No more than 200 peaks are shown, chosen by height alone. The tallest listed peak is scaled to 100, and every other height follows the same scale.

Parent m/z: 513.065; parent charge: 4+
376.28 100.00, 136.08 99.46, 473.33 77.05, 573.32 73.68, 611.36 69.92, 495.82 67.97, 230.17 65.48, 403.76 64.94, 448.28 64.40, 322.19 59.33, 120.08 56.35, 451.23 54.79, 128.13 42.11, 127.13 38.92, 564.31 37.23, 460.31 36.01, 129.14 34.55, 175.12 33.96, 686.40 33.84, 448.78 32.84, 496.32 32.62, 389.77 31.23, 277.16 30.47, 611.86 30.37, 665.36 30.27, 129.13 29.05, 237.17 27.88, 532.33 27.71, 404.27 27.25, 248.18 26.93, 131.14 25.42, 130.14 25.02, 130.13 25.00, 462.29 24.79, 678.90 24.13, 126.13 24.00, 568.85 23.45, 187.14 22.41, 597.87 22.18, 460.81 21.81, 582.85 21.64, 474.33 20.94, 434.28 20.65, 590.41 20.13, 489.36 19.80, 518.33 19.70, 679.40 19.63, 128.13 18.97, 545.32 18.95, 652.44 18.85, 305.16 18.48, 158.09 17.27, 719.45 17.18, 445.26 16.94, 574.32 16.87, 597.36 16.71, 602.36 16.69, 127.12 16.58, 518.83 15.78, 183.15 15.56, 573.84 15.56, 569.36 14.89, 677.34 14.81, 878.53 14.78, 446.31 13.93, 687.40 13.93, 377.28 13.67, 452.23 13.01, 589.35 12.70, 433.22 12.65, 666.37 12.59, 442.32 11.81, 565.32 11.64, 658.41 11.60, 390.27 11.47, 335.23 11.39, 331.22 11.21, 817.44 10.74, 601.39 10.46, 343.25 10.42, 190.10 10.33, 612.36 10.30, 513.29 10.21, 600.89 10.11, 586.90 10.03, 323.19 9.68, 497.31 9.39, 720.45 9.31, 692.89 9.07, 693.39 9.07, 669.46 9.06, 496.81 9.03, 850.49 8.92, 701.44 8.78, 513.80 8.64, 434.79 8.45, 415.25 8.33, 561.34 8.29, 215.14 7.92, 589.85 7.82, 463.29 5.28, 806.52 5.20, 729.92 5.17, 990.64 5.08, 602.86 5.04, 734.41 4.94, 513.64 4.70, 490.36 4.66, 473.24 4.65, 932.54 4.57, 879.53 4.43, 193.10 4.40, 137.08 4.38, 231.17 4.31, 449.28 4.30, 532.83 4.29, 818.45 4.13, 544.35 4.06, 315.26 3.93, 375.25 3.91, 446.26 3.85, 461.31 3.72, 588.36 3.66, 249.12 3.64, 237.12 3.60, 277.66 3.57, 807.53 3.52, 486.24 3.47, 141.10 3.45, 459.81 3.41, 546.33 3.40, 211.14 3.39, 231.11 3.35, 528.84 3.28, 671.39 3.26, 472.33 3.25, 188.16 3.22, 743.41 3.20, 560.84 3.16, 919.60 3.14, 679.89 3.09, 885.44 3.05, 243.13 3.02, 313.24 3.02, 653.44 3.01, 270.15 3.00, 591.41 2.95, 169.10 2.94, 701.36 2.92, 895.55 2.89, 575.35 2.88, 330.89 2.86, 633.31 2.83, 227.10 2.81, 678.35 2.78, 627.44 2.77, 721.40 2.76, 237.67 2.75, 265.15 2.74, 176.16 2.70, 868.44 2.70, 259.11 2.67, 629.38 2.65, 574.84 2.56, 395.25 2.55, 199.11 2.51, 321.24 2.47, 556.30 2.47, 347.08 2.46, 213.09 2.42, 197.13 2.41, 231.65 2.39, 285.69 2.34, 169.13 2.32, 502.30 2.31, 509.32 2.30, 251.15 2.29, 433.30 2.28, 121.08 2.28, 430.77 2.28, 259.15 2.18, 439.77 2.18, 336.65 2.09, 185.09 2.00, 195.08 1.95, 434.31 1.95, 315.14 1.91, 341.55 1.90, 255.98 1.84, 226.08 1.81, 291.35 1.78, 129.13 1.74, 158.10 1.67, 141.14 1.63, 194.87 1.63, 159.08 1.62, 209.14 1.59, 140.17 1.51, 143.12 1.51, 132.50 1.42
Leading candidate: [TMT6plex]-RVLAHLAPLFDNPK[TMT6plex] - near certain
Share of listed intensity explained: 36% | Bonds covered: 8 of 13 | Taxon: Homo sapiens | Measured neutral mass: 2048.231 Da | Order taken from the database: R1-A4, F10-N12
Peaks accounted for: 376.28: y1 | 473.33: y2 | 495.82: b7++ | 230.17: cleaved tag | 403.76: b5++ | 120.08: imm F | 128.13: reporter | 127.13: reporter | 460.31: b6++ | 129.14: reporter | 496.32: b7++ isotope | 129.13: reporter | 237.17: y2++ | 404.27: b5++ isotope | 131.14: reporter | 130.14: reporter | 130.13: reporter | 126.13: reporter | 460.81: b6++ isotope | 474.33: y2 isotope | 128.13: reporter | 652.44: b4-NH3 | 127.12: reporter | 377.28: y1 isotope | 335.23: b4++ | 601.39: b9++ isotope | 600.89: b9++ | 669.46: b4 | 806.52: b5 | 990.64: b7 | 473.24: internal PLFD | 231.17: cleaved tag isotope | 544.35: b8++ | 461.31: b6++ 2nd isotope | 807.53: b5 isotope | 919.60: b6 | 653.44: b4-NH3 isotope | 330.89: b7+++ | 237.67: y2++ isotope | 395.25: b5-NH3++ | 121.08: imm F isotope | 129.13: reporter
Likely interfering peptide: [TMT6plex]-LVARPEPATGYTLEFR, charge 4, m/z 513.04; its peaks: 175.12: y1 | 322.19: y2 | 442.32: b2 | 451.23: y3 | 564.31: y4 | 665.36: y5 | 895.55: b6

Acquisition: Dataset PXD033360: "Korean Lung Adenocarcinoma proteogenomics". Sample origin: Homo sapiens. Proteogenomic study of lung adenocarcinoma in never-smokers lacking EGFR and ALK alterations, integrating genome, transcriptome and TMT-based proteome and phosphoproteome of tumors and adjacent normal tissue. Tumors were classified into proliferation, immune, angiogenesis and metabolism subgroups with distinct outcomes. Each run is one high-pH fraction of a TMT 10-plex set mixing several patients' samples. Protein cleavage by trypsin. Acquired on Q Exactive with HCD.